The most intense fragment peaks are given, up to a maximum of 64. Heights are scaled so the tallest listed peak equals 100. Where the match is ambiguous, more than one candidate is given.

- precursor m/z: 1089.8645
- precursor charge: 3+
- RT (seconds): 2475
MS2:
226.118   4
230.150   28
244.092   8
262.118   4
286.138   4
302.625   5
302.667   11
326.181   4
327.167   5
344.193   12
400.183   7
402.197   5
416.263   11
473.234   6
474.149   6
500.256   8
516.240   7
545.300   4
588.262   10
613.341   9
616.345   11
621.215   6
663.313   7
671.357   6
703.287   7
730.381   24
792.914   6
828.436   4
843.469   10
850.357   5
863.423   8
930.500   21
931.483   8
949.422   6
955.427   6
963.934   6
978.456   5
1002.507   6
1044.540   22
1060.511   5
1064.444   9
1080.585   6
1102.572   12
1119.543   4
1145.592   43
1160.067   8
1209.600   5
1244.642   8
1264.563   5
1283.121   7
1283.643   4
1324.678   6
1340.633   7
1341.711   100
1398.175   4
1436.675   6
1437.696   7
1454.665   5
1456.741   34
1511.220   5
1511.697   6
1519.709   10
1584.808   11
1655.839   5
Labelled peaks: b2 = 230.150, NE internal = 244.092, FN internal = 262.118, b3-H2O = 326.181, b3-NH3 = 327.167, b3 = 344.193, SAKD internal = 402.197, y3 = 416.263, b4 = 473.234, y4 = 545.300, b5 = 588.262, y5 = 616.345, y12²⁺ = 671.357, b6 = 703.287, y6 = 730.381, y14²⁺ = 792.914, y15²⁺ = 828.436, y7 = 843.469, b7 = 850.357, y8 = 930.500, b8 = 949.422, b17-NH3²⁺ = 955.427, b17²⁺ = 963.934, y18²⁺ = 1002.507, y9 = 1044.540, b9 = 1064.444, y20²⁺ = 1102.572, y10 = 1145.592, y21²⁺ = 1160.067, y22²⁺ = 1209.600, y11 = 1244.642, b11 = 1264.563, y12-NH3 = 1324.678, y12 = 1341.711, y25²⁺ = 1398.175, y13 = 1456.741, y27-NH3²⁺ = 1511.220, y27²⁺ = 1519.709, y14 = 1584.808, y15 = 1655.839
Ranked matches:
#1 TKNEDDFVDSLFNSAKDPVTNSINAEQLR - 99%
Mods: none | Monoisotopic mass: 3266.5691 Da | Precursor error: +0.8 ppm | Bonds covered: 22 of 28 | Species: Echinococcus multilocularis | Precursor neutral mass: 3266.572 Da | Order not fixed by the main ion series: T1-K2, S10-L11, F12-S14, Q27-R29

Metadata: In terms of species, the sample is from Echinococcus multilocularis. The sample: material: metacestode vesicle tissue; method: nanoLC C18, Q Exactive, data-dependent label-free. Digestion enzyme: trypsin. The technique used to fragment the peptides was HCD.